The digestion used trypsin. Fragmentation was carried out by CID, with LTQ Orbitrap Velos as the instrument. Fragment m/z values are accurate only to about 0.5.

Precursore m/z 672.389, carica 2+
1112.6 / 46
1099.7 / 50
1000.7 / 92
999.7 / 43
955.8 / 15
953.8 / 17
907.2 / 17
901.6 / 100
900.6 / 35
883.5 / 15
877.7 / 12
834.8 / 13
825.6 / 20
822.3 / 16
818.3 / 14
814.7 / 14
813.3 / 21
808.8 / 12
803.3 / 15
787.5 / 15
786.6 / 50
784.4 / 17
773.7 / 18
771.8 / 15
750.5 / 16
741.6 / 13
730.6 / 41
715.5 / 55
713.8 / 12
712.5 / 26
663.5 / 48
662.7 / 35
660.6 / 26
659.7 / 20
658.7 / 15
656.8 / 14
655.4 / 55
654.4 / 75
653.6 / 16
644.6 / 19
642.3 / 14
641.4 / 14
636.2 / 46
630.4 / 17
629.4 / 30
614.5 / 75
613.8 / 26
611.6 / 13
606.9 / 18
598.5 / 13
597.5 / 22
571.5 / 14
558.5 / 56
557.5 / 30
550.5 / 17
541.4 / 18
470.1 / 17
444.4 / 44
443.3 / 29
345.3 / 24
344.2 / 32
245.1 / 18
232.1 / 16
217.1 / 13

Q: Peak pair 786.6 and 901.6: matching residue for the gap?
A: It works out to 115.0, which fits aspartate (D) (residue mass 115.0).

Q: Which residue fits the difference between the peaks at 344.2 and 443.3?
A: Subtraction gives 99.1, which matches the residue mass of valine (V) (99.1).

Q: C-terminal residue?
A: Arginine (R)

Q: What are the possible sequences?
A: MLVVDATGLVLGR (0.99)

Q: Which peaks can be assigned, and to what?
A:
232.1 → y2
345.3 → y3
444.4 → y4
557.5 → y5
614.5 → y6
715.5 → y7
786.6 → y8
901.6 → y9
1000.7 → y10
1099.7 → y11
550.5 → y11(2+)
606.9 → y12(2+)
344.2 → b3
443.3 → b4
558.5 → b5
629.4 → b6
730.6 → b7
900.6 → b9
999.7 → b10
1112.6 → b11
597.5 → y6-NH3
712.5 → b7-H2O
541.4 → b5-NH3 or y11-H2O(2+)
663.5 → prec-H2O(2+)

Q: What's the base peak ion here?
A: mz=901.6; ion=y9; description=the last 9 residues (DATGLVLGR), charge 1+

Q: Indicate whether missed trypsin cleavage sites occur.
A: The peptide contains none.

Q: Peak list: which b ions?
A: b3, b4, b5, b6, b7, b9, b10 and b11.